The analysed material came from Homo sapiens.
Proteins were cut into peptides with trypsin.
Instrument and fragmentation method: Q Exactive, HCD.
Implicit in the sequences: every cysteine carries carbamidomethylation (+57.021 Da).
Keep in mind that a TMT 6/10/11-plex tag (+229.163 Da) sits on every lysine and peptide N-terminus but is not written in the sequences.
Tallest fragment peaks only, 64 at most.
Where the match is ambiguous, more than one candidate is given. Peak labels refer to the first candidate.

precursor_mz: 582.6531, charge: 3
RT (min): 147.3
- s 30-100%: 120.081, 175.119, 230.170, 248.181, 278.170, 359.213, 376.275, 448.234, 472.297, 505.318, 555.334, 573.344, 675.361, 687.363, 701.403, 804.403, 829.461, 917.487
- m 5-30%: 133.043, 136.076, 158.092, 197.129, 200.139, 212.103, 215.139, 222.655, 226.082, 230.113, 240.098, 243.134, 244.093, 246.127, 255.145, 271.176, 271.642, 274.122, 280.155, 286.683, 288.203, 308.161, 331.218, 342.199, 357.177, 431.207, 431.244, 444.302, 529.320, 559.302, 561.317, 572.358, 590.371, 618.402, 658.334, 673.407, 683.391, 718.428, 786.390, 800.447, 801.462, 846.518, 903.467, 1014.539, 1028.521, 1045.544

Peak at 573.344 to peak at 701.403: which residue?
The match is glutamine (Q): gap 128.059, residue mass 128.059.

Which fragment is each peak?
133.043 imm. C(cam) | 158.092 y1-NH3+ | 175.119 y1+ | 197.129 int IT-H2O | 212.103 int TQ-H2O | 215.139 int IT | 226.082 int EN-H2O | 230.113 int TQ | 230.170 cleaved tag | 243.134 int LE | 244.093 int EN | 246.127 int IC-CO | 271.176 y2-NH3+ | 274.122 int IC | 288.203 y2+ | 331.218 a1+ | 357.177 int LEN | 359.213 b1+ | 431.207 y3-NH3+ | 444.302 a2+ | 448.234 y3+ | 472.297 b2+ | 555.334 b3-H2O+ | 561.317 y4+ | 573.344 b3+ | 658.334 y5-NH3+ | 673.407 a4+ | 675.361 y5+ | 683.391 b4-H2O+ | 701.403 b4+ | 786.390 y6-H2O+ | 801.462 a5+ | 804.403 y6+ | 829.461 b5+ | 917.487 y7+ | 1028.521 y8-NH3+ | 1045.544 y8+

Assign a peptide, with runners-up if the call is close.
EITQQLENICLR [99%]

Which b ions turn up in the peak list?
b1, b2, b3, b4 and b5.